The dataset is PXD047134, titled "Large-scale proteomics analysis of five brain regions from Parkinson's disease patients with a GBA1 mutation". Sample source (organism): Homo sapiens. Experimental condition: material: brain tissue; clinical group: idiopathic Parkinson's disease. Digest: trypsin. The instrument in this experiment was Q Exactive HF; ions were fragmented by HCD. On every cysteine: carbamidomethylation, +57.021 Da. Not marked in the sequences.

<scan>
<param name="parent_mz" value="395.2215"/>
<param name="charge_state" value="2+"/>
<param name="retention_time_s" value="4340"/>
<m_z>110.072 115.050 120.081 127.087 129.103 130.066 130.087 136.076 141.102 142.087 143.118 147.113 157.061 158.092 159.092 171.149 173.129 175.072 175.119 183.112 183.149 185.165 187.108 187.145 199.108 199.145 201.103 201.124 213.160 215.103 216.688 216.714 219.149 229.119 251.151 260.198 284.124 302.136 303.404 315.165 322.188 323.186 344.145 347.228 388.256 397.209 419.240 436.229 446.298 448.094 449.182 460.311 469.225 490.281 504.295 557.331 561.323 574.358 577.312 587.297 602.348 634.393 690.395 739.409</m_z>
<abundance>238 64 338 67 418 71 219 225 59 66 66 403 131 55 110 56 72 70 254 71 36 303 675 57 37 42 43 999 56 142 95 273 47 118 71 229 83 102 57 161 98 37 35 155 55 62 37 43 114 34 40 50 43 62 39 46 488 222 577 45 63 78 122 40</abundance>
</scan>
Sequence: DLDVSIK
P(correct): 0.98
Could also be: none
Intensity explained: 36% | Bonds covered: 5 of 6 | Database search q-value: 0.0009 | From protein: AP-1 complex subunit gamma-1 (AP1G1, O43747) | Observed mass: 788.428 Da
Labelled peaks: 147.113 -> y1 | 260.198 -> y2 | 347.228 -> y3 | 446.298 -> y4 | 561.323 -> y5 | 229.119 -> b2 | 344.145 -> b3 | 129.103 -> y1-18 | 130.087 -> y1-17 | 201.124 -> a2 | 284.124 -> internal-DVS-18 | 302.136 -> internal-DVS